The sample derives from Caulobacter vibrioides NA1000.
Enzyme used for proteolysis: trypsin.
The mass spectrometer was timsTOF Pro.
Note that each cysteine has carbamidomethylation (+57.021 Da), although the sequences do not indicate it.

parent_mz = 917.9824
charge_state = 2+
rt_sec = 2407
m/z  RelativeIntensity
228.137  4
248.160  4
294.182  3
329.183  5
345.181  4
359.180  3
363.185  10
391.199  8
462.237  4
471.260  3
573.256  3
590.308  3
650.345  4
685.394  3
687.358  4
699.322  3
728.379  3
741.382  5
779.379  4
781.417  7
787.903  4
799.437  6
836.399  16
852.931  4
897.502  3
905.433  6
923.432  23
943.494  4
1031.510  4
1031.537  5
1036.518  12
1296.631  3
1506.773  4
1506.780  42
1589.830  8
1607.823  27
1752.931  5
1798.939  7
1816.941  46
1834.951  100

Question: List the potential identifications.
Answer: INTPIM[Oxidation]ILSGSSEIDTK
Reliability: confident, 99%

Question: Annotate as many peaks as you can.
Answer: 1834.95 p; 1607.82 y15; 923.43 y9; 836.40 y8; 1036.52 y10; 363.19 y3; 799.44 b7; 329.18 b3; 248.16 y2; 1506.77 y14; 228.14 b2; 345.18 y3-H2O; 852.93 y16-NH3++; 779.38 y7; 471.26 int. PIM[Oxidation]I; 1296.63 y12

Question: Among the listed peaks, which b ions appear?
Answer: b2, b3 and b7.

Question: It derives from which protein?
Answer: Cell cycle transcriptional regulator CtrA (ctrA, B8H358), residues 71 to 87.

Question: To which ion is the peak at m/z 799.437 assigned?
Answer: That's b7 at m/z 799.437, in other words the first 7 residues (INTPIMI), charge 1+.

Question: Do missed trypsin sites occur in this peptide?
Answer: No missed sites.